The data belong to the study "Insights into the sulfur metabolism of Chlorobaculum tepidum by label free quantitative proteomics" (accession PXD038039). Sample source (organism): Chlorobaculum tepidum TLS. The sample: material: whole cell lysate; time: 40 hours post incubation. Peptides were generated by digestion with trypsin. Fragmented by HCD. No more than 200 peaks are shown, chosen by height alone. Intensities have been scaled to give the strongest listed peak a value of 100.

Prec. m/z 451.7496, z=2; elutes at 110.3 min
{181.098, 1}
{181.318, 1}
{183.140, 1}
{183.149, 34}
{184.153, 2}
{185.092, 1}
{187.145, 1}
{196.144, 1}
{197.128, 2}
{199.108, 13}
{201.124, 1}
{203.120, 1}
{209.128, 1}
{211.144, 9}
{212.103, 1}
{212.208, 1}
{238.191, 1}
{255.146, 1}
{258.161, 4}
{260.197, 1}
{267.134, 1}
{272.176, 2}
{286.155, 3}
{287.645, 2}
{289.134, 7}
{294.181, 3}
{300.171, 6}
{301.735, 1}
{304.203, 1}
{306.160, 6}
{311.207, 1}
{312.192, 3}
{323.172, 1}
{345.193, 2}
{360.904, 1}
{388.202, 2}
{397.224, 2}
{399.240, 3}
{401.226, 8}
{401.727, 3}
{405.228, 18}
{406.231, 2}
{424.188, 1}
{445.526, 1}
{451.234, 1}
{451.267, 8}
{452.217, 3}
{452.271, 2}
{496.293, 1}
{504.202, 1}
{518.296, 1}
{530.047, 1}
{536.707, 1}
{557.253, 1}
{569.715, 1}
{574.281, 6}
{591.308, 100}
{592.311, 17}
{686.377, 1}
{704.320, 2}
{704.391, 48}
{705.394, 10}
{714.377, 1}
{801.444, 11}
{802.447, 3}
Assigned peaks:
306.160	y(2)+ +MR
405.228	y(3)+ +V
591.308	y(4)+ +W
704.391	y(5)+ +I
801.444	y(6)+ +P
401.226	y(6)++
199.108	b(2)+ +TP
312.192	b(3)+ +I
289.134	y(2)-NH3+
388.202	y(3)-NH3+
574.281	y(4)-NH3+
287.645	y(4)-NH3++
181.098	b(2)-H2O+
294.181	b(3)-H2O+
183.149	internal PI-CO
211.144	internal PI
258.161	internal WV-CO
272.176	internal IW-CO
286.155	internal WV
300.171	internal IW
397.224	internal PIW
399.240	internal IWV
496.293	internal PIWV
184.153	internal PI-CO M+1
401.727	y(6)++ M+1
406.231	y(3)+ M+1
592.311	y(4)+ M+1
705.394	y(5)+ M+1
802.447	y(6)+ M+1
Putative IDs:
  TPIWVMR (confidence 0.99)
Calculated mass: 901.4844 Da | Mass error: +0.3 ppm | Bonds covered: 5 of 6 | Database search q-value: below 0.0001 | From protein: Uroporphyrinogen decarboxylase (hemE, Q8KAW2) | Protein positions: 19-25 | Observed mass: 901.485 Da